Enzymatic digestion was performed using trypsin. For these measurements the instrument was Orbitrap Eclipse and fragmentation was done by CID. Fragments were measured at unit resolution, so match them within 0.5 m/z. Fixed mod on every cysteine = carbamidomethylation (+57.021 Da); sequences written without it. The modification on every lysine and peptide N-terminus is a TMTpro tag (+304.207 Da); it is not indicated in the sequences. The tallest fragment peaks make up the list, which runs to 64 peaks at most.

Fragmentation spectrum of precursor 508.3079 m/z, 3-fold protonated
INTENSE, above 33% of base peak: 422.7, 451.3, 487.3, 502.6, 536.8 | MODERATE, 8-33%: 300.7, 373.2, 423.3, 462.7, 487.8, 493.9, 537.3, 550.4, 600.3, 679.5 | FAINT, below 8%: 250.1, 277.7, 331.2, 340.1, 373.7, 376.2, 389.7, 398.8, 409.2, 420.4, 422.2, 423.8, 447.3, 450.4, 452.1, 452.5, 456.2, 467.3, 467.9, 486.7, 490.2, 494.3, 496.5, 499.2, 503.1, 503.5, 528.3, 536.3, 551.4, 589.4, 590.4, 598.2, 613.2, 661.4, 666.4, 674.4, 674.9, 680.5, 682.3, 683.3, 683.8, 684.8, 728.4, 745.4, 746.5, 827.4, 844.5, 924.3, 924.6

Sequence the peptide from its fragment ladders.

Charge 3+ and m/z 508.3079 put the neutral mass of the precursor at 1521.902 Da.

Stepping through the y ions from the C-terminus, beginning from water plus a proton (19.018):
y1 451.3: +432.3 = K(+304.21)
y2 550.4: +99.1 = V
y3 679.5: +129.1 = E
Step from the final y ion to the whole peptide (MH+): 843.4 = a stretch that the mass alone does not identify

The b series is read from the N-terminus and starts from a proton (1.007):
b1 376.2: +375.2 = A with the terminal +304.21
b? 674.4: +298.2 = a stretch that the mass alone does not identify
b? 745.4: +71.0 = A
b? 844.5: +99.1 = V
From the end of the b ladder to the whole peptide (MH+, less water): 660.4 = a stretch that the mass alone does not identify

Reading, N- to C-terminus: A{298.2}AVEVK (unresolved stretches are given as masses).

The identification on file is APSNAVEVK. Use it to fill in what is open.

- PSN: calculated 298.128, observed 298.2
Peptide mass: 1521.901 Da (calculated).

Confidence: 0.99
Peak assignments: b5^2 373.2, b1 376.2, b6^2 422.7, y1 451.3, y1 isotope 452.1, b7^2 487.3, parent-18^3 502.6, b8^2 536.8, y2 550.4, y2 isotope 551.4, y3-18 661.4, b4 674.4, y3 679.5, y3 isotope 680.5, b5 745.4, b5 isotope 746.5, b6 844.5